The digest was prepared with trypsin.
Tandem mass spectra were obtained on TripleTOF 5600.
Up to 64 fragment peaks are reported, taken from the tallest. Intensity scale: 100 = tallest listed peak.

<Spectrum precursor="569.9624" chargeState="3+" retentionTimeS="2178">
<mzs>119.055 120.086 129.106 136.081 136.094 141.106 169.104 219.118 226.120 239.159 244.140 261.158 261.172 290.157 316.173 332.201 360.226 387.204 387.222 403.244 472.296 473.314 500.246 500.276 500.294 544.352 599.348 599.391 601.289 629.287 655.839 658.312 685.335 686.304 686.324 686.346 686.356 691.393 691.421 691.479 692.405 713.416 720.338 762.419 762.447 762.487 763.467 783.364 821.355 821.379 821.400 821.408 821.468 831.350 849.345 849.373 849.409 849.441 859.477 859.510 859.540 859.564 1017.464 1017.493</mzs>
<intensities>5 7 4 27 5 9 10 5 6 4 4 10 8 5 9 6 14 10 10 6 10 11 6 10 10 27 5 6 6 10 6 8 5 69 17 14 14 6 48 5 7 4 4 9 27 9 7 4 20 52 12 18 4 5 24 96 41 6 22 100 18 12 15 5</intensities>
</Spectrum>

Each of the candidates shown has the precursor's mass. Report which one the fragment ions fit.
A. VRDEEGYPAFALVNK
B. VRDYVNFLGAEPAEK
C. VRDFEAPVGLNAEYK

Final answer: A, VRDEEGYPAFALVNK. Looking at matched b and y ions, we get 12 for A, 0 for B and 0 for C.

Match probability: 0.99
Annotation: 859.51 = y8; 849.37 = b7; 686.30 = b6; 821.38 = a7; 691.42 = y6; 762.45 = y7; 544.35 = y5; 1017.46 = b9; 360.23 = y3; 473.31 = y4; 387.20 = int(PAFA); 500.29 = int(PAFAL); 261.16 = y2; 629.29 = b5; 658.31 = a6; 500.25 = b4; 332.20 = int(FAL); 601.29 = a5; 219.12 = int(AF); 599.35 = int(PAFALV); 831.35 = b7-H2O; 129.11 = y1-H2O; 239.16 = b2-NH3